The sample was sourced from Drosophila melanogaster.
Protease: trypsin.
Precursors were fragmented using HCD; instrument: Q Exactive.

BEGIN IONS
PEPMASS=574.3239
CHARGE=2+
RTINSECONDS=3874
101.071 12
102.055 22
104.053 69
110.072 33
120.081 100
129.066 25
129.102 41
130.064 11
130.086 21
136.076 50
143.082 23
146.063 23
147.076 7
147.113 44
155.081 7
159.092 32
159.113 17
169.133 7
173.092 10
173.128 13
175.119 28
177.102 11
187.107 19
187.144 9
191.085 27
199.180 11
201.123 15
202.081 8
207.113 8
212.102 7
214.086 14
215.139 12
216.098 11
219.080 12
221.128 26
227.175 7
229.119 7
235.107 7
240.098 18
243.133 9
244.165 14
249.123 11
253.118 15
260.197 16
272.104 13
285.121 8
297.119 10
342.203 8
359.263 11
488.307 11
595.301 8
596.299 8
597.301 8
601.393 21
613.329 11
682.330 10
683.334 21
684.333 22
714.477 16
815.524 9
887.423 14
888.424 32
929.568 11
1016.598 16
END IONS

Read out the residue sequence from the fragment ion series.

The precursor, m/z 574.3239 with charge state 2+, has neutral mass 1146.633 Da.

y series (read from the C-terminus; start 19.018, water plus a proton):
y1 147.113: +128.095 = K
y2 260.197: +113.084 = L/I
y3 359.263: +99.066 = V
y4 488.307: +129.044 = E
y5 601.393: +113.086 = L/I
y6 714.477: +113.084 = L/I
y7 815.524: +101.047 = T
y8 929.568: +114.044 = N
y9 1016.598: +87.030 = S
Delta (MH+ - last y): 131.04 = M

Calculated mass 1146.632 Da; matched peptide MSNTLLEVIK. These steps cannot tell L from I.

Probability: 99%
Matched peaks: 102.055 is Imm-E; 104.053 is Imm-M; 129.102 is y(1)-H2O; 130.086 is y(1)-NH3; 147.113 is y(1); 191.085 is a(2); 219.080 is b(2); 260.197 is y(2); 342.203 is internal LEV; 359.263 is y(3); 488.307 is y(4); 601.393 is y(5); 714.477 is y(6); 815.524 is y(7); 929.568 is y(8); 1016.598 is y(9)